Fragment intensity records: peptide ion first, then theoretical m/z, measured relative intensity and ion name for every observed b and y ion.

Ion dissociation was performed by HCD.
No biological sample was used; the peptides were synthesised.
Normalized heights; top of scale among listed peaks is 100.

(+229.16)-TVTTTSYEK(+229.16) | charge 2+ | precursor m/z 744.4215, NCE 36
331.218 ... 100 b1,
376.276 ... 73 y1,
430.286 ... 59 b2,
505.318 ... 25 y2,
531.334 ... 25 b3,
632.382 ... 54 b4,
668.382 ... 41 y3,
733.429 ... 23 b5,
755.414 ... 24 y4,
856.461 ... 47 y5,
957.509 ... 41 y6,
1058.557 ... 69 y7,
1112.567 ... 46 b8,
1157.625 ... 26 y8

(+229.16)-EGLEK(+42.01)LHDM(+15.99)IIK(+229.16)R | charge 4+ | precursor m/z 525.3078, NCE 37
175.119 ... 31 y1,
323.234 ... 4 y3 2+,
359.213 ... 13 b1,
379.776 ... 12 y4 2+,
386.560 ... 44 y7 3+,
414.737 ... 14 b5 2+,
416.234 ... 41 b2,
424.255 ... 8 y8 3+,
453.294 ... 36 y5 2+,
480.957 ... 17 y9 3+,
510.807 ... 49 y6 2+,
529.318 ... 71 b3,
539.808 ... 26 b7 2+,
579.337 ... 100 y7 2+,
580.673 ... 5 y12 3+,
597.322 ... 43 b8 2+,
635.879 ... 50 y8 2+,
642.037 ... 11 b12 3+,
658.361 ... 81 b4,
670.840 ... 9 b9 2+,
720.932 ... 14 y9 2+,
727.382 ... 4 b10 2+,
785.453 ... 6 y10 2+,
828.466 ... 75 b5,
941.551 ... 32 b6

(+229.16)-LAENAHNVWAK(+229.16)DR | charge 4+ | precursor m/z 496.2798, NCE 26
175.119 ... 29 y1,
343.254 ... 3 b1,
359.724 ... 5 y4 2+,
414.291 ... 7 b2,
418.902 ... 37 y8 3+,
433.240 ... 24 b6 2+,
442.581 ... 10 y9 3+,
452.764 ... 22 y5 2+,
480.595 ... 15 y10 3+,
490.262 ... 29 b7 2+,
502.298 ... 32 y6 2+,
539.796 ... 13 b8 2+,
543.334 ... 22 b3,
547.288 ... 3 y12 3+,
559.319 ... 100 y7 2+,
564.991 ... 4 b11 3+,
603.333 ... 49 b12 3+,
627.849 ... 44 y8 2+,
657.377 ... 32 b4,
663.367 ... 6 y9 2+,
720.389 ... 4 y10 2+,
728.414 ... 42 b5,
784.910 ... 1 y11 2+

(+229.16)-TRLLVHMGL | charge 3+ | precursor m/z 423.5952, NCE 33
132.102 ... 5 y1,
189.123 ... 9 y2,
244.163 ... 2 b2 2+,
300.705 ... 1 b3 2+,
320.164 ... 2 y3,
357.247 ... 6 b4 2+,
406.781 ... 34 b5 2+,
457.223 ... 1 y4,
475.311 ... 100 b6 2+,
540.831 ... 4 b7 2+,
569.342 ... 6 b8 2+,
713.487 ... 2 b4,
812.556 ... 8 b5

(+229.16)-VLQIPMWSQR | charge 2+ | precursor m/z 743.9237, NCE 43
175.119 ... 41 y1,
303.178 ... 8 y2,
329.239 ... 55 b1,
390.210 ... 10 y3,
442.323 ... 47 b2,
570.381 ... 100 b3,
576.289 ... 6 y4,
683.465 ... 45 b4,
780.518 ... 4 b5,
804.382 ... 40 y6,
911.559 ... 11 b6,
917.466 ... 11 y7,
1045.525 ... 9 y8,
1158.609 ... 18 y9

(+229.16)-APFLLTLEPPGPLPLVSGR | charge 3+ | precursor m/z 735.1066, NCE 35
175.119 ... 2 y1,
301.207 ... 9 b1,
314.692 ... 4 y6 2+,
319.172 ... 2 y3,
398.260 ... 1 b2,
418.241 ... 2 y4,
419.761 ... 2 y8 2+,
496.798 ... 16 y10 2+,
531.325 ... 2 y5,
545.328 ... 100 b3,
628.378 ... 24 y6,
658.413 ... 38 b4,
741.462 ... 2 y7,
771.497 ... 24 b5,
838.515 ... 9 y8,
872.544 ... 21 b6,
895.536 ... 14 y9,
985.628 ... 9 b7,
992.589 ... 29 y10,
1089.641 ... 58 y11,
1114.671 ... 25 b8,
1218.684 ... 4 y12

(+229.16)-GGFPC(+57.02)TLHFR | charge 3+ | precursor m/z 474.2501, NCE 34
175.119 ... 21 y1,
230.127 ... 12 y3 2+,
286.669 ... 3 y4 2+,
322.187 ... 14 y2,
337.193 ... 2 y5 2+,
344.213 ... 18 b2,
417.208 ... 2 y6 2+,
459.246 ... 34 y3,
465.734 ... 11 y7 2+,
491.282 ... 100 b3,
572.330 ... 21 y4,
673.378 ... 26 y5,
748.365 ... 5 b5,
833.409 ... 14 y6,
849.413 ... 5 b6,
930.461 ... 4 y7,
962.497 ... 2 b7

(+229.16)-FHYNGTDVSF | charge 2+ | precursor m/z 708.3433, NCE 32
166.086 ... 6 y1,
253.118 ... 9 y2,
377.239 ... 4 b1,
424.716 ... 11 b5 2+,
475.240 ... 6 b6 2+,
514.298 ... 22 b2,
532.754 ... 100 b7 2+,
582.288 ... 4 b8 2+,
625.804 ... 5 b9 2+,
677.361 ... 13 b3,
791.404 ... 6 b4,
848.425 ... 4 b5,
949.473 ... 2 b6,
1064.500 ... 20 b7,
1163.568 ... 3 b8

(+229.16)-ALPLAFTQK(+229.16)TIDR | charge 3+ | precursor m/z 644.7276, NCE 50
175.119 ... 53 y1,
290.146 ... 5 y2,
301.207 ... 100 b1,
403.230 ... 3 y3,
414.291 ... 70 b2,
504.278 ... 4 y4,
511.344 ... 5 b3,
624.428 ... 14 b4,
695.465 ... 7 b5,
842.534 ... 1 b6,
861.536 ... 1 y5,
1090.642 ... 1 y7

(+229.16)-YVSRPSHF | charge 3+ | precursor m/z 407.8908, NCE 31
166.086 ... 54 y1,
244.119 ... 3 y4 2+,
303.145 ... 9 y2,
368.221 ... 27 b4 2+,
390.177 ... 3 y3,
393.234 ... 32 b1,
416.748 ... 11 b5 2+,
460.264 ... 100 b6 2+,
487.230 ... 10 y4,
492.302 ... 25 b2,
528.793 ... 54 b7 2+,
579.334 ... 10 b3,
730.363 ... 10 y6,
735.435 ... 4 b4,
829.432 ... 13 y7,
919.520 ... 14 b6

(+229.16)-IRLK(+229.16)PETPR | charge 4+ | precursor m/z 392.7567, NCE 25
175.119 ... 54 y1,
250.181 ... 31 b2 2+,
272.172 ... 14 y2,
300.161 ... 50 y5 2+,
323.904 ... 36 b4 3+,
343.254 ... 13 b1,
373.219 ... 32 y3,
399.269 ... 68 b6 3+,
432.952 ... 74 b7 3+,
478.790 ... 38 y6 2+,
535.332 ... 28 y7 2+,
599.315 ... 100 y5

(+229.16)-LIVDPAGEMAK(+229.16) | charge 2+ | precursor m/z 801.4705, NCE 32
343.254 ... 24 b1,
376.276 ... 12 y1,
447.313 ... 7 y2,
456.338 ... 25 b2,
466.757 ... 2 y7 2+,
555.407 ... 17 b3,
578.353 ... 8 y3,
670.434 ... 91 b4,
707.396 ... 2 y4,
764.417 ... 6 y5,
835.455 ... 3 y6,
838.524 ... 3 b6,
895.545 ... 2 b7,
932.507 ... 100 y7,
1024.588 ... 4 b8,
1047.534 ... 17 y8,
1146.603 ... 16 y9,
1155.628 ... 2 b9,
1226.665 ... 4 b10,
1259.687 ... 12 y10